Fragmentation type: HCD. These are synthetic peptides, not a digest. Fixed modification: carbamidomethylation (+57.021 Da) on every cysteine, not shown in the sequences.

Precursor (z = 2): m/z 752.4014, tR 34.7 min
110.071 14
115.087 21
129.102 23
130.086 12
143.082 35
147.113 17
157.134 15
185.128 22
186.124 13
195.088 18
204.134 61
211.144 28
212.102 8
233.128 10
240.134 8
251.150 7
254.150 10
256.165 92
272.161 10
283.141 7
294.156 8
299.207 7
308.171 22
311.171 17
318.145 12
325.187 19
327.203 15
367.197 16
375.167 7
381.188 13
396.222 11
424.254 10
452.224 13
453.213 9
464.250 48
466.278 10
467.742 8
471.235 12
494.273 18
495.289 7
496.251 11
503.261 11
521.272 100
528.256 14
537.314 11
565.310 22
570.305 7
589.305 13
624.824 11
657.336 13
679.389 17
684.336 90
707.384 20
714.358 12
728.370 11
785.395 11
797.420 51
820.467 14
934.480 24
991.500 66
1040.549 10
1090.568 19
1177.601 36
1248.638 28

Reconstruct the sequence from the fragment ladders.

Neutral mass 1502.788 Da (precursor m/z 752.4014, 2+).

From the C-terminus, the y series, with water plus one proton (19.018) as its origin:
y1 147.113: +128.095 = K
y2 204.134: +57.021 = G
y3 367.197: +163.063 = Y
y4 464.250: +97.053 = P
y5 521.272: +57.022 = G
y6 684.336: +163.064 = Y
y7 797.420: +113.084 = L/I
y8 934.480: +137.060 = H
y9 991.500: +57.020 = G
y10 1090.568: +99.068 = V
y11 1177.601: +87.033 = S
y12 1248.638: +71.037 = A
The last y ion falls 255.16 short of MH+, which corresponds to possibly R + V (order not shown)

b series, reading in from the N-terminus, initial value a proton (1.007):
b2 143.082: +142.075 = maybe A + A
b3 256.165: +113.083 = L/I
b4 327.203: +71.038 = A
b? 707.384: +380.181 = a stretch that the mass alone does not identify
b? 820.467: +113.083 = L/I
b? 1040.549: +220.082 = possibly G + Y (order not shown)

These singly charged ions give only part of the sequence: [142.075]LASVGHLYGPYGK. Each L may be isoleucine.

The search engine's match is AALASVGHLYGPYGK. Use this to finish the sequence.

The gap of 142.075 is AA, calculated 142.074.
Its calculated mass is 1502.788 Da, and the precursor gives 1502.788.

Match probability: 99%
Interpreted peaks:
ion	m/z
y5	521.272
b3	256.165
y6	684.336
y9	991.500
y2	204.134
y7	797.420
y4	464.250
y11	1177.601
b2	143.082
y12	1248.638
y8	934.480
y1-H2O	129.102
internal AL	185.128
internal GHL	308.171
a2	115.087
b8	707.384
y10	1090.568
internal GH	195.088
y1	147.113
a8	679.389
y3	367.197
b4	327.203
internal AL-CO	157.134
b9	820.467
immonium H	110.071
internal SVGH	381.188
y11++	589.305
y2-H2O	186.124
internal YGP	318.145
internal GHLY	471.235
y1-NH3	130.086
b5-H2O	396.222
y9++	496.251
y12++	624.824
b11	1040.549
internal LAS-H2O	254.150
internal LAS	272.161
y8++	467.742
internal VGH	294.156
a4	299.207
internal GPYG	375.167
b6-H2O	495.289
internal HL	251.150